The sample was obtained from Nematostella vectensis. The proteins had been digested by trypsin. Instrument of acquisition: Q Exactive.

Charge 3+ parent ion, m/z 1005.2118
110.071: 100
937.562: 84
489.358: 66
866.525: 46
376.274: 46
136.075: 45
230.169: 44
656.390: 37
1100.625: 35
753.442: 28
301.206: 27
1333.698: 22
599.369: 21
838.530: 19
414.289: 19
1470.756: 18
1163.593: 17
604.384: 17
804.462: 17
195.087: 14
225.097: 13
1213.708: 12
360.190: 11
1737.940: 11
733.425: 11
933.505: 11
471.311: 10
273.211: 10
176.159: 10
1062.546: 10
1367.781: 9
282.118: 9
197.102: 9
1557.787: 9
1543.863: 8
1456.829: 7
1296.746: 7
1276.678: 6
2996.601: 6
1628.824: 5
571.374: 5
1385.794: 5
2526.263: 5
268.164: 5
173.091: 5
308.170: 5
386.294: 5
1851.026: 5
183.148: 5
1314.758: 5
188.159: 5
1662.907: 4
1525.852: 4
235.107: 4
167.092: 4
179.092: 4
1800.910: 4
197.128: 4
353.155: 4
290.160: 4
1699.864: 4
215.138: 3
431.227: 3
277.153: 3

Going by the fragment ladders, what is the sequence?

In neutral form, the 3+ precursor at m/z 1005.2118 has a mass of 3012.614 Da.

From the C-terminus, the y series, with water plus one proton (19.018) as its origin:
y1 376.274: +357.256 = K(+229.16)
y2 489.358: +113.084 = L/I
y3 604.384: +115.026 = D
y4 733.425: +129.041 = E
y5 804.462: +71.037 = A
y6 933.505: +129.043 = E
y7 1062.546: +129.041 = E
y8 1163.593: +101.047 = T
y9 1276.678: +113.085 = L/I
y10 1333.698: +57.020 = G
y11 1470.756: +137.058 = H
y12 1557.787: +87.031 = S
y13 1628.824: +71.037 = A
y14 1699.864: +71.040 = A
y15 1800.910: +101.046 = T
Final y -> MH+: 1212.71 = residues left unassigned

b fragments, read from the N-terminus, starting with one proton (1.007):
b1 301.206: +300.199 = A with the terminal +229.16
b2 414.289: +113.083 = L/I
b3 471.311: +57.022 = G
b4 599.369: +128.058 = Q
b5 656.390: +57.021 = G
b6 753.442: +97.052 = P
b7 866.525: +113.083 = L/I
b8 937.562: +71.037 = A
b9 1100.625: +163.063 = Y
b10 1213.708: +113.083 = L/I
b11 1314.758: +101.050 = T
b12 1385.794: +71.036 = A
b13 1456.829: +71.035 = A
b14 1543.863: +87.034 = S
b16 1737.940: +194.077 = a mass that would fit G + H
b17 1851.026: +113.086 = L/I

The assignment is (tmt)-ALGQGPLAYLTAASHGLTEEAEDIK(tmt), and calculation gives its mass as 3012.617 Da. Telling L from I takes more than these masses.

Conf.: 99%
Marked peaks: y1 (376.274), y2 (489.358), y3 (604.384), y4 (733.425), y5 (804.462), y6 (933.505), y7 (1062.546), y8 (1163.593), y9 (1276.678), y10 (1333.698), y11 (1470.756), y12 (1557.787), y13 (1628.824), y14 (1699.864), y15 (1800.910), b1 (301.206), b2 (414.289), b3 (471.311), b4 (599.369), b5 (656.390), b6 (753.442), b7 (866.525), b8 (937.562), b9 (1100.625), b10 (1213.708), b11 (1314.758), b12 (1385.794), b13 (1456.829), b14 (1543.863), b16 (1737.940), b17 (1851.026), y22-NH3 (2526.263), b11-H2O (1296.746), b12-H2O (1367.781), b14-H2O (1525.852), b15-H2O (1662.907), a1 (273.211), a2 (386.294), a4 (571.374), a7 (838.530), internal HG-CO (167.092), internal TA (173.091), internal HG (195.087), internal SH-CO (197.102), internal LT-H2O (197.128), internal LT (215.138), internal SH (225.097), internal AY (235.107), internal GPL (268.164), internal YL (277.153), internal SHG (282.118), internal HGL (308.170), internal ASHG (353.155), imm. H (110.071), imm. Y (136.075), cleaved tag (230.169)